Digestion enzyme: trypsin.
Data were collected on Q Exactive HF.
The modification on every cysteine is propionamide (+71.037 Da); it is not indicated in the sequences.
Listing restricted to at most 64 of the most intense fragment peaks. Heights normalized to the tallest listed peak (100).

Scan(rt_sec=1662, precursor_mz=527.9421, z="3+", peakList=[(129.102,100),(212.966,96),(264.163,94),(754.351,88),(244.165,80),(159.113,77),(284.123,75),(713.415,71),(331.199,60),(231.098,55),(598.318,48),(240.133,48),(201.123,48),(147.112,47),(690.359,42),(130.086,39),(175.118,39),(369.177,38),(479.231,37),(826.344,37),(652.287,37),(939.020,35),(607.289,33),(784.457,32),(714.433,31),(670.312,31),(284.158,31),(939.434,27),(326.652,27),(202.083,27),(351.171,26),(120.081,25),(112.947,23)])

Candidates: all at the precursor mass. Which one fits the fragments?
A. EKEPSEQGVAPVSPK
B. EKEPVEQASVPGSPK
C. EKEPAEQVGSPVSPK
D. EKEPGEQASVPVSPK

Option D: EKEPGEQASVPVSPK.

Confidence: confident, 99%
Peak annotations: {"y1 +K": 147.112, "y2 +P": 244.165, "y3 +S": 331.199, "y5²⁺ +PV": 264.163, "y7 +SV": 713.415, "y8 +A": 784.457, "y12²⁺": 598.318, "b6": 670.312, "y1-H2O": 129.102, "y1-NH3": 130.086, "b2-H2O": 240.133, "b3-H2O": 369.177, "b6-H2O": 652.287, "b6-H2O²⁺": 326.652, "int(EPG)": 284.123, "int(SVP)": 284.158}